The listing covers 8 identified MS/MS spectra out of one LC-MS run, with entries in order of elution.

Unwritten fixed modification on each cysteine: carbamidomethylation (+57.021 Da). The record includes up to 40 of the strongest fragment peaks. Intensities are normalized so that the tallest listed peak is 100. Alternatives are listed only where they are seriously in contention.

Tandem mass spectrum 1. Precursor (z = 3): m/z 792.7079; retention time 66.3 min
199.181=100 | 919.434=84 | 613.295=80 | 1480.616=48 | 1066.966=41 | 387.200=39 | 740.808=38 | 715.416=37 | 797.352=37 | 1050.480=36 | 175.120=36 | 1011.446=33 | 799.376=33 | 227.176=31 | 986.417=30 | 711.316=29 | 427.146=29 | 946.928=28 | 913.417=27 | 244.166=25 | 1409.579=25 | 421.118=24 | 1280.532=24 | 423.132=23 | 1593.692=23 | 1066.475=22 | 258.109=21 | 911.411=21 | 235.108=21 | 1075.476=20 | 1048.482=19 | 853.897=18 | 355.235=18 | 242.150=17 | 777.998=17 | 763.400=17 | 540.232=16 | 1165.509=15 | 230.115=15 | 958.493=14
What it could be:
- IIQEADIIAEDDHNWPEPDR (99%)
Theoretical neutral mass: 2375.1030 Da; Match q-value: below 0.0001
Annotated peaks:
  175.120 y1
  199.181 a2
  227.176 b2
  230.115 internal QE-CO
  242.150 internal IQ
  258.109 internal QE
  355.235 b3
  387.200 y3
  613.295 y5
  740.808 y12++
  797.352 y13++
  799.376 y6
  853.897 y14++
  911.411 y15++
  913.417 y7
  946.928 y16++
  1011.446 y17++
  1050.480 y8
  1066.475 y18-H2O++
  1066.966 y18-NH3++
  1075.476 y18++
  1165.509 y9
  1280.532 y10
  1409.579 y11
  1480.616 y12
  1593.692 y13

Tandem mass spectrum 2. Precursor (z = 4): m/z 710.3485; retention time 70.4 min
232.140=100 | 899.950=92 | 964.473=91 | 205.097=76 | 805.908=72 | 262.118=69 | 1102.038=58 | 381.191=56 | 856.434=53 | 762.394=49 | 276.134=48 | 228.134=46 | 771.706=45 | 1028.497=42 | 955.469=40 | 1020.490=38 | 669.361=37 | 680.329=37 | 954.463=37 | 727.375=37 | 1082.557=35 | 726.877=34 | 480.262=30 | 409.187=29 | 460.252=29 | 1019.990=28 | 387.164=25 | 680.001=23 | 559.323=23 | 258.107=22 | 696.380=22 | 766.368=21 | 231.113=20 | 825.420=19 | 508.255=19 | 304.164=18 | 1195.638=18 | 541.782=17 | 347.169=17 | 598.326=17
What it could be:
- GFGFVQFQESTSADAALKEEHVIDGR (99%)
Theoretical neutral mass: 2837.3620 Da; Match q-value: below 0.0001
Annotated peaks:
  205.097 b2
  228.134 internal VQ
  232.140 y2
  258.107 internal QE
  262.118 b3
  276.134 internal QF
  304.164 internal GFV
  347.169 y3
  381.191 a4
  409.187 b4
  460.252 y4
  480.262 a5
  508.255 b5
  541.782 y9++
  559.323 y5
  598.326 y10++
  669.361 y12++
  696.380 y6
  726.877 y13++
  727.375 y13++ iso1
  762.394 y14++
  805.908 y15++
  825.420 y7
  856.434 y16++
  899.950 y17++
  954.463 y8
  955.469 y18-H2O++
  964.473 y18++
  1019.990 y19-NH3++
  1020.490 y19-NH3++ iso1
  1028.497 y19++
  1082.557 y9
  1102.038 y20++
  1195.638 y10

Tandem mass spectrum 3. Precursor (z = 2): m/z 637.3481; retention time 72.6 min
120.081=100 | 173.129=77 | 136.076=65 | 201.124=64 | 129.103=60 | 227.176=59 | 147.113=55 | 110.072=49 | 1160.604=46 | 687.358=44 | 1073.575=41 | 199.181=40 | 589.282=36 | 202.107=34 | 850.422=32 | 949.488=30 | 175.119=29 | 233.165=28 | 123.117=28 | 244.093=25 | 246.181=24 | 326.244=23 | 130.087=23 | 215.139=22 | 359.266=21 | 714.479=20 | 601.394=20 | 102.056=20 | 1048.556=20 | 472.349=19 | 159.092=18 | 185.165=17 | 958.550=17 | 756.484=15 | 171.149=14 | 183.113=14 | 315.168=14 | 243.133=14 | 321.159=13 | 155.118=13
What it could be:
- LSDDEIELLVK (99%)
Theoretical neutral mass: 1272.6813 Da; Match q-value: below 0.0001
Annotated peaks:
  102.056 Imm-E
  129.103 y1-H2O
  130.087 y1-NH3
  147.113 y1
  173.129 a2
  183.113 b2-H2O
  201.124 b2
  246.181 y2
  359.266 y3
  472.349 y4
  601.394 y5
  714.479 y6
  958.550 y8
  1073.575 y9
  1160.604 y10
Likely interfering peptide: LLVVYPWTQR, 2+, precursor 637.87. Ions: y1 175.119, b2 227.176, b3 326.244, y5 687.358, y6 850.422, y7 949.488, y8 1048.556

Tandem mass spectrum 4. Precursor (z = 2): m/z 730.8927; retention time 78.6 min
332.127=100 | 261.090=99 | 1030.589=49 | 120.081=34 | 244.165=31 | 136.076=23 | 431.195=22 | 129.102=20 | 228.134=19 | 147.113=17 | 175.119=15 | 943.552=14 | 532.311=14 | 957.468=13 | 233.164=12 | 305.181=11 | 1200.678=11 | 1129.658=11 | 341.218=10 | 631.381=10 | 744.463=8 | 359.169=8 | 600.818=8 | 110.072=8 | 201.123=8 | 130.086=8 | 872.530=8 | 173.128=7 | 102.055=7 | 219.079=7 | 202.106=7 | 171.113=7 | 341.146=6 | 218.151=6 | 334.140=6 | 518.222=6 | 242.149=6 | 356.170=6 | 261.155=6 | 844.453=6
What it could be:
- (+42.01)-AM(+15.99)AVSAQLVNLSAK (99%)
Theoretical neutral mass: 1459.7705 Da; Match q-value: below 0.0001
Annotated peaks:
  129.102 y1-H2O
  130.086 y1-NH3
  147.113 y1
  171.113 internal AV
  201.123 y2-NH3
  218.151 y2
  219.079 internal M(+15.99)A
  228.134 internal NL
  242.149 internal QL
  261.090 b2
  305.181 y3
  332.127 b3
  341.218 internal QLV
  431.195 b4
  518.222 b5
  532.311 y5
  631.381 y6
  744.463 y7
  872.530 y8
  943.552 y9
  1030.589 y10
  1129.658 y11

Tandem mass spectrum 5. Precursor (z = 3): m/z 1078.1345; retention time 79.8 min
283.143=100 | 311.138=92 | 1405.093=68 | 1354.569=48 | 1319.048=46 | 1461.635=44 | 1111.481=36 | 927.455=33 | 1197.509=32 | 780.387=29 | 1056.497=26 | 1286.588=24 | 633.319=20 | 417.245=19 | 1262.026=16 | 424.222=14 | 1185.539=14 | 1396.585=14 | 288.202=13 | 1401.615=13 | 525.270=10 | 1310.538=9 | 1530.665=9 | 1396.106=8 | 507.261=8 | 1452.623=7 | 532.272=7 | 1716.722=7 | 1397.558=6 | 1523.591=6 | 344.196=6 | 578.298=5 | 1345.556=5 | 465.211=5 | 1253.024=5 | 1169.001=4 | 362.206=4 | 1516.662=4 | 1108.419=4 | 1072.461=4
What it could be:
- YFLTANEGDGREYGEEDTEEFFTDEIR (99%)
Theoretical neutral mass: 3231.3793 Da; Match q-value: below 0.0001
Annotated peaks:
  283.143 a2
  288.202 y2
  311.138 b2
  344.196 internal FLT-H2O
  362.206 internal FLT
  417.245 y3
  424.222 b3
  507.261 b4-H2O
  525.270 b4
  532.272 y4
  578.298 b5-H2O
  633.319 y5
  780.387 y6
  927.455 y7
  1056.497 y8
  1072.461 precursor-NH3+++
  1111.481 y18++
  1169.001 y19++
  1185.539 y9
  1197.509 y20++
  1253.024 y21-H2O++
  1262.026 y21++
  1286.588 y10
  1310.538 y22-NH3++
  1319.048 y22++
  1345.556 y23-H2O++
  1354.569 y23++
  1396.585 y24-NH3++
  1401.615 y11
  1405.093 y24++
  1452.623 y25-H2O++
  1461.635 y25++
  1516.662 b13
  1530.665 y12
  1716.722 y14

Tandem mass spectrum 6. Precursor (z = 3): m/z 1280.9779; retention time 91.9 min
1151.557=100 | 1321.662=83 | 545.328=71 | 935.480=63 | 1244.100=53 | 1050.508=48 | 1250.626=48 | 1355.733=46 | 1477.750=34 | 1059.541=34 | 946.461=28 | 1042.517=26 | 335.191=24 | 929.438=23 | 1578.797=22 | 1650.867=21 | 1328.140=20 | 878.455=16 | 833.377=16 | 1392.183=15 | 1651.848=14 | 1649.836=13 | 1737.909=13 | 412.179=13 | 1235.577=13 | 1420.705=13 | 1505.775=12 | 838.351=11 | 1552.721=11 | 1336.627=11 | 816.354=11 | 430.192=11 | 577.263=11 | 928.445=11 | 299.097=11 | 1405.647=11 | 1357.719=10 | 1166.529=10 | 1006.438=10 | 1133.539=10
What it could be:
- DNSLFQQLLKPAPPTSPDNEATGVAVTNGGFEPISTK (90%)
Theoretical neutral mass: 3839.9218 Da; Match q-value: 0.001
Annotated peaks:
  299.097 b3-H2O
  335.191 y3
  412.179 b4-H2O
  430.192 b4
  545.328 y5
  577.263 b5
  816.354 b7-NH3
  833.377 b7
  878.455 y8
  928.445 b8-H2O
  929.438 b8-NH3
  935.480 y9
  946.461 b8
  1042.517 b9-NH3
  1059.541 b9
  1133.539 y11-NH3
  1355.733 b12
  1650.867 b15
  1737.909 b16

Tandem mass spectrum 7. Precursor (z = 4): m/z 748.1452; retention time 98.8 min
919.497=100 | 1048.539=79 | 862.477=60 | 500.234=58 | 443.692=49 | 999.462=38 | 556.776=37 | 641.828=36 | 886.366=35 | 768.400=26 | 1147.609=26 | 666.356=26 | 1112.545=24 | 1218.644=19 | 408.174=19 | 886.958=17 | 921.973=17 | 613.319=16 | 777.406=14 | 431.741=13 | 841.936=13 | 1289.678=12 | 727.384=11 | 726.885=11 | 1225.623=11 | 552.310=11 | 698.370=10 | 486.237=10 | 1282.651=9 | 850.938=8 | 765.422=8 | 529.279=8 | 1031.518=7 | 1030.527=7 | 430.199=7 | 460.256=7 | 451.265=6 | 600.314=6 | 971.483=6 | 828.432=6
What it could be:
- DRHYDAGALLLGLGTFAAVEGPVNTYLR (99%)
Theoretical neutral mass: 2988.5458 Da; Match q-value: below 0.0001
Annotated peaks:
  408.174 b7++
  431.741 y7++
  443.692 b8++
  451.265 y3
  460.256 y8++
  500.234 b9++
  552.310 y4
  556.776 b10++
  613.319 b11++
  641.828 b12++
  666.356 y5
  698.370 b13++
  726.885 b14++
  727.384 b14++ iso1
  765.422 y6
  768.400 b15-H2O++
  777.406 b15++
  841.936 b16-H2O++
  850.938 b16++
  862.477 y7
  919.497 y8
  921.973 b18++
  999.462 b9
  1030.527 y9-H2O
  1031.518 y9-NH3
  1048.539 y9
  1112.545 b10
  1147.609 y10
  1218.644 y11
  1225.623 b11
  1282.651 b12
  1289.678 y12

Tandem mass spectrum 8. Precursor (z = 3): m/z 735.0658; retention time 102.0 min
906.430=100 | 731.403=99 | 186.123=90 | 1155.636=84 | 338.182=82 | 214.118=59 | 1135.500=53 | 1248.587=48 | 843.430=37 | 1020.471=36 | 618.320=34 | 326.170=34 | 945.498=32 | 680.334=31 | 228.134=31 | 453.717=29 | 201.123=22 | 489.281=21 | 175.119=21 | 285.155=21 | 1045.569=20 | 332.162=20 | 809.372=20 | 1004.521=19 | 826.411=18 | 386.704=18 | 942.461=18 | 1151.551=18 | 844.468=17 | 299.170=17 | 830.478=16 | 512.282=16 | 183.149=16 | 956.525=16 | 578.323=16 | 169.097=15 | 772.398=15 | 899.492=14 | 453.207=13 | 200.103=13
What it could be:
- VQVALFSATMPLDVLEVTNR (90%)
Theoretical neutral mass: 2202.1718 Da; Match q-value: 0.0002
Annotated peaks:
  175.119 y1
  228.134 b2
  299.170 internal QVA
  326.170 internal PLD
  489.281 y4
  578.323 y10++
  618.320 y5
  731.403 y6
  830.478 y7
  899.492 b9-H2O
  945.498 y8
  1155.636 y10
Likely interfering peptide: NVAQVLM(+15.99)AIIDNPENLDYR, 3+, precursor 735.37. Ions: b2 214.118, b3 285.155, y2 338.182, y3 453.207, b5 512.282, y5 680.334, b7 772.398, y7 906.430, b9 956.525, y8 1020.471, y9 1135.500, y10 1248.587

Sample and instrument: The sample is from Ectocarpus siliculosus. Recorded for this sample: strain: Ec32; material: histones from isolated nuclei; extract: acid-extracted histones, SDS-PAGE gel band, protease digest. Cleaved with trypsin. Run on Q Exactive HF-X, fragmented with HCD.